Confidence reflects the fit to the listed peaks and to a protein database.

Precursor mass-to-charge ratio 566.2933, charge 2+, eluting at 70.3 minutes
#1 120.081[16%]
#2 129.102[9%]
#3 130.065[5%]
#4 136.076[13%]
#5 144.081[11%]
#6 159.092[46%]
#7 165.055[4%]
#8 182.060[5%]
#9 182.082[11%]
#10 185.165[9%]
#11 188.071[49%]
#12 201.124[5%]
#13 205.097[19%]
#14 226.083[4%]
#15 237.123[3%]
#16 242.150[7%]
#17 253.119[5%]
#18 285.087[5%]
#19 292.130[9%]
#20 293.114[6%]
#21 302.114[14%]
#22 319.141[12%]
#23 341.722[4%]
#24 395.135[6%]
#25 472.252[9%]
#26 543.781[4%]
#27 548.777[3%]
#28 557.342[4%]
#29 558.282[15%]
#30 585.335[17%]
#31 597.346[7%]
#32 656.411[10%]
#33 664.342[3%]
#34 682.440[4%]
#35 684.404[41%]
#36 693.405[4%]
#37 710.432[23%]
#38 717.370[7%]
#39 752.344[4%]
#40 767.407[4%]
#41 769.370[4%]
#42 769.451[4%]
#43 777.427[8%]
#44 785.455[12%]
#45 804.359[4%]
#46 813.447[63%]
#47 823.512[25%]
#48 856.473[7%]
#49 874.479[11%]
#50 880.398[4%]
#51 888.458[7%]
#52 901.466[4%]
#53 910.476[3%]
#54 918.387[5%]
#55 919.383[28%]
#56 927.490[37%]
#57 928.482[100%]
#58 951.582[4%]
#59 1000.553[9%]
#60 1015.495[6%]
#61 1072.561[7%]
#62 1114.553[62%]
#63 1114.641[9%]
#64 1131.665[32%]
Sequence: VTRDIVENW, almost certain, 99%
Modified residues: none
Molecular formula: C50H78N14O16
Cleavages seen: 6 of 8
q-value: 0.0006
Protein: Bromodomain adjacent to zinc finger domain protein 2B (BAZ2B, Q9UIF8)
Location: 1778-1786
Protein's organism: Homo sapiens
Measured neutral mass: 1130.572 Da
Order not shown by the fragments: V1-T2, R3-D4
Peak labels:
#1 120.081[16%] [?]
#2 129.102[9%] [?]
#3 130.065[5%] [?]
#4 136.076[13%] [?]
#5 144.081[11%] [?]
#6 159.092[46%] [Imm-W]
#7 165.055[4%] [?]
#8 182.060[5%] [?]
#9 182.082[11%] [?]
#10 185.165[9%] [?]
#11 188.071[49%] [?]
#12 201.124[5%] [b2]
#13 205.097[19%] [y1]
#14 226.083[4%] [?]
#15 237.123[3%] [?]
#16 242.150[7%] [?]
#17 253.119[5%] [?]
#18 285.087[5%] [?]
#19 292.130[9%] [?]
#20 293.114[6%] [?]
#21 302.114[14%] [y2-NH3]
#22 319.141[12%] [y2]
#23 341.722[4%] [?]
#24 395.135[6%] [?]
#25 472.252[9%] [b4]
#26 543.781[4%] [?]
#27 548.777[3%] [?]
#28 557.342[4%] [a5]
#29 558.282[15%] [?]
#30 585.335[17%] [b5]
#31 597.346[7%] [?]
#32 656.411[10%] [a6]
#33 664.342[3%] [?]
#34 682.440[4%] [?]
#35 684.404[41%] [b6]
#36 693.405[4%] [?]
#37 710.432[23%] [?]
#38 717.370[7%] [?]
#39 752.344[4%] [?]
#40 767.407[4%] [?]
#41 769.370[4%] [?]
#42 769.451[4%] [?]
#43 777.427[8%] [?]
#44 785.455[12%] [a7]
#45 804.359[4%] [?]
#46 813.447[63%] [b7]
#47 823.512[25%] [?]
#48 856.473[7%] [?]
#49 874.479[11%] [?]
#50 880.398[4%] [?]
#51 888.458[7%] [?]
#52 901.466[4%] [?]
#53 910.476[3%] [?]
#54 918.387[5%] [?]
#55 919.383[28%] [?]
#56 927.490[37%] [b8]
#57 928.482[100%] [?]
#58 951.582[4%] [?]
#59 1000.553[9%] [?]
#60 1015.495[6%] [?]
#61 1072.561[7%] [?]
#62 1114.553[62%] [?]
#63 1114.641[9%] [?]
#64 1131.665[32%] [?]

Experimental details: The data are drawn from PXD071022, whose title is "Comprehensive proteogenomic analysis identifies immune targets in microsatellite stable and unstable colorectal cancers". The material is from Homo sapiens. HLA class I immunopeptidomics of primary colorectal tumours was combined with matched RNA-seq. The aim was to find tumour-associated and aberrantly expressed tumour-specific antigens, and to test whether microsatellite-stable tumours are antigen poor compared with microsatellite-unstable ones. Each tumour gave one immunoprecipitation, injected twice. Sample conditions: material: primary tumor tissue (colon); clinical group: colorectal adenocarcinoma; extract: HLA class I peptides (W6/32 immunoprecipitation). Sample preparation did not include digestion with a protease. The data come from Orbitrap Ascend.